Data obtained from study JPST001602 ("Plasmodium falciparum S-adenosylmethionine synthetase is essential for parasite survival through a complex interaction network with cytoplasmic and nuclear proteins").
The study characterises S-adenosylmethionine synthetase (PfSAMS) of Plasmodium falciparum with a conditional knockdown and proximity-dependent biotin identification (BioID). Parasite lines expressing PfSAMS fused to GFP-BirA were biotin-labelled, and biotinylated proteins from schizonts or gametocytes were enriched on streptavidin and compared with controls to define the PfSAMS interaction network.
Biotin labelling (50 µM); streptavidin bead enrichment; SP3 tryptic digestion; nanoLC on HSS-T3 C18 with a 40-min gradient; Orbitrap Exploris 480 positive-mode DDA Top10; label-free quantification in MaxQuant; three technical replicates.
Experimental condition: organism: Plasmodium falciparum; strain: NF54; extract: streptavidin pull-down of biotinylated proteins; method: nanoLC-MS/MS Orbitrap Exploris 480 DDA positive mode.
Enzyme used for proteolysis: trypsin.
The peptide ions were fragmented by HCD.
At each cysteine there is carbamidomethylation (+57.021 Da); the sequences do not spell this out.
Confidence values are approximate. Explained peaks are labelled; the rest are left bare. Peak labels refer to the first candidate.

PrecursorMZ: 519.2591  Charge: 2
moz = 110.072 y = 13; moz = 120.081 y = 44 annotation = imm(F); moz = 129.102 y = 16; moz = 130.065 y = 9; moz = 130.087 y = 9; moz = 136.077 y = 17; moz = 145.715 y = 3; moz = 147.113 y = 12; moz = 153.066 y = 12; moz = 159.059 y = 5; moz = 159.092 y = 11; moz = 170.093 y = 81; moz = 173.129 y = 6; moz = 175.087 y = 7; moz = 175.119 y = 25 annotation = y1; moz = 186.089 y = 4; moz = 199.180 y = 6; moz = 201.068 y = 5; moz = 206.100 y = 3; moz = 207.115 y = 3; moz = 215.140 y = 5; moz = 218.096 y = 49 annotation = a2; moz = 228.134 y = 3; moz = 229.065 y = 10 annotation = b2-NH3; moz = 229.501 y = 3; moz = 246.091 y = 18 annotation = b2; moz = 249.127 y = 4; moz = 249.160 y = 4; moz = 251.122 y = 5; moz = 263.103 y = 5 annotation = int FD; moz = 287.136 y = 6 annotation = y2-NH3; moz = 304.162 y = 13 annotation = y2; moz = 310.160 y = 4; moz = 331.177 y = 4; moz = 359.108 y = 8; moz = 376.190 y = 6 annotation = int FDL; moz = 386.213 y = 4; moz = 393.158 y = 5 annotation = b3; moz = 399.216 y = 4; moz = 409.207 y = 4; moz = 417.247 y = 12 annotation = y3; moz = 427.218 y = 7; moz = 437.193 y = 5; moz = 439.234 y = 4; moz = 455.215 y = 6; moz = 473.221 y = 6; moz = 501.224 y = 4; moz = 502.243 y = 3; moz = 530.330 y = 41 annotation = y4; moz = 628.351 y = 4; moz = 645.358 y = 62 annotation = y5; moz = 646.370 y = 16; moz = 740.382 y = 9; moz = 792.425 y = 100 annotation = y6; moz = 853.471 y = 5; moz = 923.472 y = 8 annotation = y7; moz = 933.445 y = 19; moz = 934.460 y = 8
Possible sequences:
- NMFDLIER - almost certain
Modifications: none; Molecular formula: C45H72N12O14S; Monoisotopic mass: 1036.5012 Da; Share of listed intensity explained: 52%; Cleavages seen: 7 of 7